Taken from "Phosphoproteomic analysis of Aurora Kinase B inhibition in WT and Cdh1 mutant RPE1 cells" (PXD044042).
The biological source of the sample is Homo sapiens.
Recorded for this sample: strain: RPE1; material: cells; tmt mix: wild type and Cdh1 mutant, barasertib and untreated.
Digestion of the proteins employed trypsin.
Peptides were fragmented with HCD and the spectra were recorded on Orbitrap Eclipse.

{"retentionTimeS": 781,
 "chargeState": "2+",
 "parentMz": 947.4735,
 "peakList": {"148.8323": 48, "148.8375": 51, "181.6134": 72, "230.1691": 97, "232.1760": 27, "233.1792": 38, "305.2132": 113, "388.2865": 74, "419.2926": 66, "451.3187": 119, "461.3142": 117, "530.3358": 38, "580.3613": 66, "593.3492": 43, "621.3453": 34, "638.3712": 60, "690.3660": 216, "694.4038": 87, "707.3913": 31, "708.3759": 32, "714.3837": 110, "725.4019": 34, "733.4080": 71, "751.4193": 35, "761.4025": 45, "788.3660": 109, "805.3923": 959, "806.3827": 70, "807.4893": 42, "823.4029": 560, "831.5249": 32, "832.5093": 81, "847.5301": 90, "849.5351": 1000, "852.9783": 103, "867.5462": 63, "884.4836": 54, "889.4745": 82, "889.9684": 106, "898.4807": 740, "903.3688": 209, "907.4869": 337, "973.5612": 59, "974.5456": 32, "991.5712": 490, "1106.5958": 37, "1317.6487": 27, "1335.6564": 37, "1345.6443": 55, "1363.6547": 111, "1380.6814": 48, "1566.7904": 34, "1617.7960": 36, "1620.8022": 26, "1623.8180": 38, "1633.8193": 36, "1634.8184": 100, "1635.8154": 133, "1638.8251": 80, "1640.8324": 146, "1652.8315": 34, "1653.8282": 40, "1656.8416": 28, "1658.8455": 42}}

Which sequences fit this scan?
1) [TMTpro]-RC[Carbamidomethyl]S[Phospho]DPSLNEK[TMTpro] (98%)

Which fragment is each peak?
305.2132 cleaved tag, 451.3187 y_1+, 461.3142 b_1+, 580.3613 y_2+, 593.3492 a_2+, 621.3453 b_2+, 690.3660 b_3-H3PO4+, 694.4038 y_3+, 805.3923 b_4-H3PO4+, 807.4893 y_4+, 898.4807 p-H3PO4++, 903.3688 b_4+, 973.5612 y_6-H2O+, 974.5456 y_6-NH3+, 991.5712 y_6+, 1106.5958 y_7+, 1335.6564 y_9-H3PO4+, 1345.6443 b_9-H3PO4+

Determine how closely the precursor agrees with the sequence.
Referenced to the computed m/z of 947.4729, the error is +0.6 ppm.

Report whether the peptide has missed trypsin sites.
The missed-cleavage count is 1, with no cut after R1.